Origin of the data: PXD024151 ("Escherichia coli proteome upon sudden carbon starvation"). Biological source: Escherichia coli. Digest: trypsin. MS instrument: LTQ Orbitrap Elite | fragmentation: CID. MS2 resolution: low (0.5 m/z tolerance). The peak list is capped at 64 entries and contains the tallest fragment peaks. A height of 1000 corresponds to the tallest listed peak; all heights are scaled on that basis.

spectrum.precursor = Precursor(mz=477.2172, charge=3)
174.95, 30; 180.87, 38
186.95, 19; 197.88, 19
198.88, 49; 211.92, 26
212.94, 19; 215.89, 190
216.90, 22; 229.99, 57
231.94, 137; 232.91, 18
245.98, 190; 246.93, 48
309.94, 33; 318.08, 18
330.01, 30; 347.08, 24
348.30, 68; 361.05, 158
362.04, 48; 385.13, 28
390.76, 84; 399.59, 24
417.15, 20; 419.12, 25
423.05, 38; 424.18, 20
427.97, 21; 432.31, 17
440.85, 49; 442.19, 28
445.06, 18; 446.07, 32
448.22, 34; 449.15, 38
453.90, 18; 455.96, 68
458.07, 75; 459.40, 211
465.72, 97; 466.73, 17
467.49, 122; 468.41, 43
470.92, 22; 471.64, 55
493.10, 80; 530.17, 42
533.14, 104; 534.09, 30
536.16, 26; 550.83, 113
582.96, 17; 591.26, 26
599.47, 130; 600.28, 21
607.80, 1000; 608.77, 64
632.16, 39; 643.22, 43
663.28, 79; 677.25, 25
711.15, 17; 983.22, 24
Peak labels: 174.95 y1 +R | 231.94 y2 +G | 347.08 y3 +D | 446.07 y4 +V | 533.14 y5 +S | 632.16 y6 +V | 385.13 y7++ +H | 550.83 y10++ +DSE | 607.80 y11++ +N | 215.89 b2 +SQ | 445.06 b4 +ND | 449.15 b8++ | 599.47 b11++ +SVD | 198.88 b2-NH3 | 390.76 b7-H2O++ | 493.10 y9++ or b9++ | 534.09 y5 13C
Best hit: SQNDSEHVSVDGR
Conf.: 99%
Mods: none
Molecular formula: C55H88N20O25
Monoisotopic mass: 1428.6229 Da
Error: +4.8 ppm
Explained intensity: 49%
Source protein: Uncharacterized protein YodD (yodD, P64519)
Organism: Escherichia coli
Measured neutral mass: 1428.630 Da
Stretches of unproven order: S1-Q2, S5-E6